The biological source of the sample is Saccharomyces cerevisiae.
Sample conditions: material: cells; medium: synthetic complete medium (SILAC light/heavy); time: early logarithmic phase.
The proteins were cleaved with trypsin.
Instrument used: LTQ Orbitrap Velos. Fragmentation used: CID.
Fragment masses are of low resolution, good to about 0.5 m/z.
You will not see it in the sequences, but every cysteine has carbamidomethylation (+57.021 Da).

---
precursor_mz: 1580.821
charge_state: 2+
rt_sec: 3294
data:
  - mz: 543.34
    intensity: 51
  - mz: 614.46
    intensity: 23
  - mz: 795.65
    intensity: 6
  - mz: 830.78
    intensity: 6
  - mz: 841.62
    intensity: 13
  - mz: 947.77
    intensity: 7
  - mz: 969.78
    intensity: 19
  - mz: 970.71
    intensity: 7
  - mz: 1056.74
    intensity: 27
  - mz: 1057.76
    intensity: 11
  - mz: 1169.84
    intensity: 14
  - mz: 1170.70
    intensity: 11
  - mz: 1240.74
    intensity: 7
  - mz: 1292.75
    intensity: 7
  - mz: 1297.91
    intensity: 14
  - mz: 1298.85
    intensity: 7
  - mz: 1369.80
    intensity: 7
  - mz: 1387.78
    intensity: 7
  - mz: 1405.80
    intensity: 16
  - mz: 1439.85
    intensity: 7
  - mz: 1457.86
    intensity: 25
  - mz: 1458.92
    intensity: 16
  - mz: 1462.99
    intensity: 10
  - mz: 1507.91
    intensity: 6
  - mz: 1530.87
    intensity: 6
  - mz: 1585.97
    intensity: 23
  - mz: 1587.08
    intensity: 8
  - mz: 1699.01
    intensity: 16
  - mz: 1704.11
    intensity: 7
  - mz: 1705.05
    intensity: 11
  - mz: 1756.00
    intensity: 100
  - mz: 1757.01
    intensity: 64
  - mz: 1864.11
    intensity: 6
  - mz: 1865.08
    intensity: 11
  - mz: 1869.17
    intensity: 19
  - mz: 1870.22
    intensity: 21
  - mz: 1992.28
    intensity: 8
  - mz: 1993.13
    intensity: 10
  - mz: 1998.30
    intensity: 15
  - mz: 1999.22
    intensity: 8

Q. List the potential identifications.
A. GVQLLSSYVTDELGIQCGALSGANLAPEVAK - 99%

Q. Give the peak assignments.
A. 1756.00 y18 | 1757.01 y18 M+1 | 543.34 y5 | 1056.74 y11 | 1457.86 y15 | 1585.97 y16 | 614.46 y6 | 1870.22 y19 M+1 | 969.78 y10 | 1869.17 y19 | 1699.01 y17 | 1458.92 y15 M+1 | 1405.80 b13 | 1998.30 y20 | 1169.84 y12 | 1297.91 y14 | 841.62 y8 | 1057.76 y11 M+1 | 1170.70 y12 M+1 | 1993.13 b19 M+1 | 1462.99 b14 | 1587.08 y16 M+1 | 1992.28 b19 | 1999.22 y20 M+1 | 1240.74 y13 | 947.77 b9 | 970.71 y10 M+1 | 1704.11 b16 | 1298.85 y14 M+1 | 1292.75 b12 | 1439.85 y15-H2O | 1387.78 b13-H2O | 1864.11 b17 | 830.78 b8-H2O

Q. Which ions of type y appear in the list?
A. y5, y6, y8, y10, y11, y12, y13, y14, y15, y16, y17, y18, y19 and y20.

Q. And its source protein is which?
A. Glycerol-3-phosphate dehydrogenase [NAD(+)] 2, mitochondrial (GPD2, P41911), residues 209 to 239.

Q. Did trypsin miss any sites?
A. Count: 0.